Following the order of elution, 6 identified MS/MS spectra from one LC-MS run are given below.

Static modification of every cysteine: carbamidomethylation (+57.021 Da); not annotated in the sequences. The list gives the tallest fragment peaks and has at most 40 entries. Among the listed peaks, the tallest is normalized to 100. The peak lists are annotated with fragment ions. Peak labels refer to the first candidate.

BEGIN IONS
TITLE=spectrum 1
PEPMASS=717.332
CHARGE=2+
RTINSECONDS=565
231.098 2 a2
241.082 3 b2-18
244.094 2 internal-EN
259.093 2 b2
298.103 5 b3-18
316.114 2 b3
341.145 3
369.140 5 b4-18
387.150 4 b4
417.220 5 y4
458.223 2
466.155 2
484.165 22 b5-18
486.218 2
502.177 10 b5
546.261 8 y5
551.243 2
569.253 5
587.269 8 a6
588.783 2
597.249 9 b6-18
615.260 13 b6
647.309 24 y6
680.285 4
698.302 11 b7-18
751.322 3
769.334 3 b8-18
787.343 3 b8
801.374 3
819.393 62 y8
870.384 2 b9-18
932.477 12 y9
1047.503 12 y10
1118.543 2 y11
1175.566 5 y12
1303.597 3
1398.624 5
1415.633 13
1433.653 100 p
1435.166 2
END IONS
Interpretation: EEGADITATENAGR
ID confidence: high
Could also be: none found
Modified residues: none; Elemental formula: C56H92N18O26; Bond coverage: 8 of 13; Species: Akkermansia muciniphila; Residues the ladder does not order: T7-A8, N11-R14

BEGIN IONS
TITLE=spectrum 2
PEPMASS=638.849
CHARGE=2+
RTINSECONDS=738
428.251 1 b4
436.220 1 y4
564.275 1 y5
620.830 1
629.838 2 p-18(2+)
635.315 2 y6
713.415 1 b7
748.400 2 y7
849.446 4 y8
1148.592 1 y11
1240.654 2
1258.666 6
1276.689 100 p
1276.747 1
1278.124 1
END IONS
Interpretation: KGELTLAQTGMK
ID confidence: high
Could also be: none found
Modified residues: none; Elemental formula: C54H97N15O18S; Bond coverage: 6 of 11; Species: Akkermansia muciniphila; Residues the ladder does not order: G2-L4, T9-K12

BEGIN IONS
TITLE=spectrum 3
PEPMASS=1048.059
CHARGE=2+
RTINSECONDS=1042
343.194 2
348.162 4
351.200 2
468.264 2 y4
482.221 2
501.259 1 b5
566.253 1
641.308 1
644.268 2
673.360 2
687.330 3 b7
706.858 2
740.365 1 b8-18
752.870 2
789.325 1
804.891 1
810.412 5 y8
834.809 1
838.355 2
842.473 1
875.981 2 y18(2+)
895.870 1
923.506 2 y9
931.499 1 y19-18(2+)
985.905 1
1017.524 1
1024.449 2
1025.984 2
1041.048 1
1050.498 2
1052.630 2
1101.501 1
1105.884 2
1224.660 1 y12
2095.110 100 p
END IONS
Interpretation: SKEGVADALSLTIPTGSGVHR
ID confidence: high
Could also be: none found
Modified residues: none; Elemental formula: C89H151N27O31; Bond coverage: 7 of 20; Species: Akkermansia muciniphila; Residues the ladder does not order: S1-E3, G4-V5, A6-D7, A8-L9, S10-T12, P14-S17, G18-R21

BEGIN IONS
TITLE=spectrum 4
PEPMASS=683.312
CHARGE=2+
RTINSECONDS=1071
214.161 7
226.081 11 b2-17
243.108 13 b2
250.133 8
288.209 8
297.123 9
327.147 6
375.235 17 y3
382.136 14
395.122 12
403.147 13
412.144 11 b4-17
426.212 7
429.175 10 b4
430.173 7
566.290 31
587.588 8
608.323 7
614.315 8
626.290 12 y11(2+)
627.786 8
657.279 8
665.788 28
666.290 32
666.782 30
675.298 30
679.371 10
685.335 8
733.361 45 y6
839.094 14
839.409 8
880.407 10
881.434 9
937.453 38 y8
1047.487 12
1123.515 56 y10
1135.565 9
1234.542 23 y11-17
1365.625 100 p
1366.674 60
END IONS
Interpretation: NQGEGFGDWSIR
ID confidence: high
Could also be: none found
Modified residues: none; Elemental formula: C59H84N18O20; Bond coverage: 5 of 11; Species: Akkermansia muciniphila; Residues the ladder does not order: G3-E4, G5-F6, G7-W9, S10-R12

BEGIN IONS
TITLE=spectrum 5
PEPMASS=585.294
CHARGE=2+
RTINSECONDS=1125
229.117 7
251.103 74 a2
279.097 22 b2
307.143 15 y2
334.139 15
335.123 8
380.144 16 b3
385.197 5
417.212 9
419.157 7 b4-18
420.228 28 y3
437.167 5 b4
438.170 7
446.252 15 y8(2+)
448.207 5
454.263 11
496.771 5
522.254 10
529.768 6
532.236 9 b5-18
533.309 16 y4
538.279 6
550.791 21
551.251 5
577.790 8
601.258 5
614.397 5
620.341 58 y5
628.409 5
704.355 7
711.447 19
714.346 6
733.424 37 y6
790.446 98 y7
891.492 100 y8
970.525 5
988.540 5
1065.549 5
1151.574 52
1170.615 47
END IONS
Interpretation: DYTGLSILCK
ID confidence: very high
Could also be: none found
Modified residues: only the fixed ones; Elemental formula: C51H84N12O17S; Bond coverage: 7 of 9; Species: Akkermansia muciniphila; Residues the ladder does not order: D1-Y2, C9-K10

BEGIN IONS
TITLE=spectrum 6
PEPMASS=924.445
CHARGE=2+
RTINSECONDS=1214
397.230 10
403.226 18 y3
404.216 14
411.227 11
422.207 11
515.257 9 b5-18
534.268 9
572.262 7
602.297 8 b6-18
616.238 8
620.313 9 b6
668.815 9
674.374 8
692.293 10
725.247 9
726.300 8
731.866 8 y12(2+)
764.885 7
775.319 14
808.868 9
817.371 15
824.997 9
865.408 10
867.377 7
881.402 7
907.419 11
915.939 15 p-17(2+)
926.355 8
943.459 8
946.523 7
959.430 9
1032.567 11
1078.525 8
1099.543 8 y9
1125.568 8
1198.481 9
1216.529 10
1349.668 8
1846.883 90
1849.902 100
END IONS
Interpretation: ATVNFSEEDLPEIVER
ID confidence: high
Could also be: none found
Modified residues: none; Elemental formula: C80H126N20O30; Bond coverage: 4 of 15; Species: Akkermansia muciniphila; Residues the ladder does not order: A1-N4, F5-S6, E8-I13, V14-R16

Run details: The analysed material came from Akkermansia muciniphila ATCC BAA-835. Sample conditions: strain: ATCC BAA-835; treatment: monoculture; medium: BHI base medium; material: cell pellet; time: 24 h. Enzymatic digestion was performed using trypsin. Instrument used: timsTOF Pro.